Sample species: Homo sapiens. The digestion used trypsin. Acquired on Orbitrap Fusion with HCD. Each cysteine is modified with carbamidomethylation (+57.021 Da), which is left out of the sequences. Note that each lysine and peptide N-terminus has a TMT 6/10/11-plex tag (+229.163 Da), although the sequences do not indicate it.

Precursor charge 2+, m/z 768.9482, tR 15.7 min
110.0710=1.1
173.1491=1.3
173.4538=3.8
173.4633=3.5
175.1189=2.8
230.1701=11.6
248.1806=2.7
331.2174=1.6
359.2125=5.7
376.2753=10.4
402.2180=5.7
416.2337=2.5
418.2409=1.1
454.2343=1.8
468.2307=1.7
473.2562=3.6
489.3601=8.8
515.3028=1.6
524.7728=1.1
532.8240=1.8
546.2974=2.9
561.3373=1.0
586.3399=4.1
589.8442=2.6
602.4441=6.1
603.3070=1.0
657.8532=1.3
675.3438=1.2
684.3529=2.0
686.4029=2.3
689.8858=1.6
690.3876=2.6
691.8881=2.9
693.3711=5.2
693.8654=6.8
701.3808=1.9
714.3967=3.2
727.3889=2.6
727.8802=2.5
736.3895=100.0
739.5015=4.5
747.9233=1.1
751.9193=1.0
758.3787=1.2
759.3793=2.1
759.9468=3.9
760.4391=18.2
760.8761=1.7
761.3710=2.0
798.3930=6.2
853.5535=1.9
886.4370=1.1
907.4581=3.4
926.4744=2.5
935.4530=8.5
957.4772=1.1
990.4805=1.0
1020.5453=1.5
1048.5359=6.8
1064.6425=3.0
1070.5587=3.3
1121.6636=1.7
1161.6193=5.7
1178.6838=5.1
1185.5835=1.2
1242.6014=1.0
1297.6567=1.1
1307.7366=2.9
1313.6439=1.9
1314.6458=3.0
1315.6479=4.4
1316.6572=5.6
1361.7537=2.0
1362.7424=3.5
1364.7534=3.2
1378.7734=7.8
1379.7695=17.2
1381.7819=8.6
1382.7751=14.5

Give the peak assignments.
{"y1 +K": 376.2753, "y2 +L": 489.3601, "y3 +L": 602.4441, "y4 +H": 739.5015, "y5 +N": 853.5535, "y7 +PN": 1064.6425, "y7++": 532.8240, "y8 +G": 1121.6636, "y8++": 561.3373, "y9 +G": 1178.6838, "y9++": 589.8442, "b1 +E": 359.2125, "b2 +G": 416.2337, "b3 +G": 473.2562, "b5 +PN": 684.3529, "b6 +N": 798.3930, "b7 +H": 935.4530, "b7++": 468.2307, "b8 +L": 1048.5359, "b8++": 524.7728, "b9 +L": 1161.6193, "a1": 331.2174, "a7": 907.4581, "a8": 1020.5453, "prec-H2O++": 759.9468, "prec-NH3++": 760.4391, "Imm-H": 110.0710, "cleaved tag": 230.1701}

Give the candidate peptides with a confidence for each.
EGGPNNHLLK
Reliability: confident

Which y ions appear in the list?
y1, y2, y3, y4, y5, y7, y8 and y9.